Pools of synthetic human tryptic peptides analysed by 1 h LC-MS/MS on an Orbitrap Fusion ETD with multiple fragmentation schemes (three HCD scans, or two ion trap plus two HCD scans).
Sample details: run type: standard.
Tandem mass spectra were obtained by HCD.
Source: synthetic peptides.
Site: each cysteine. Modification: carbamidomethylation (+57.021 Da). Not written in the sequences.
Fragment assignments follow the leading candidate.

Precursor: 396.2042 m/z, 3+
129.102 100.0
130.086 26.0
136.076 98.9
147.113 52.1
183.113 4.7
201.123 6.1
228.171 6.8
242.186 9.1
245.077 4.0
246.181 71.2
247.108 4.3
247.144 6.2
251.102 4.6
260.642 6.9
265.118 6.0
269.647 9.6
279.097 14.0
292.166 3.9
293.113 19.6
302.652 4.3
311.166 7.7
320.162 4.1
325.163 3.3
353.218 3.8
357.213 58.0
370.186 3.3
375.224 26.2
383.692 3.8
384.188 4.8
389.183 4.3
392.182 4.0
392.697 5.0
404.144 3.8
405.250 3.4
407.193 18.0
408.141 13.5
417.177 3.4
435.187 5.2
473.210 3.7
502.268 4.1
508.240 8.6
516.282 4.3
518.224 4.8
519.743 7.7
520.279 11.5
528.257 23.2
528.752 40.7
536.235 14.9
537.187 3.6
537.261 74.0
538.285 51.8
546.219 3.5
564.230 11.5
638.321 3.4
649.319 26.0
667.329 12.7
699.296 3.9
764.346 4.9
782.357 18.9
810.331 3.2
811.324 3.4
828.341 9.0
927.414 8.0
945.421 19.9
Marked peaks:
mz,ion
147.113,y1 +K
246.181,y2 +V
375.224,y3 +E
538.285,y4 +Y
269.647,y4++
667.329,y5 +E
782.357,y6 +D
945.421,y7 +Y
473.210,y7++
537.261,y8++ +K
242.186,b2 +IK
405.250,b3 +Y
520.279,b4 +D
260.642,b4++
649.319,b5 +E
325.163,b5++
129.102,y1-H2O
130.086,y1-NH3
228.171,y2-H2O
357.213,y3-H2O
764.346,y6-H2O
927.414,y7-H2O
528.257,y8-H2O++
528.752,y8-NH3++
502.268,b4-H2O
245.077,int. DE
251.102,int. YD-CO
265.118,int. EY-CO
279.097,int. YD
292.166,int. KY
293.113,int. EY
392.182,int. YEV
407.193,int. KYD
408.141,int. YDE
536.235,int. KYDE
136.076,imm Y
Peptide: IKYDEYEVK
Confidence in the match: 0.99
Other candidates: none close
Modified residues: none; Elemental formula: C55H83N11O18; Mass error: -0.8 ppm; Explained intensity: 86%; Backbone bonds with an ion: 8 of 8; Order not shown by the fragments: none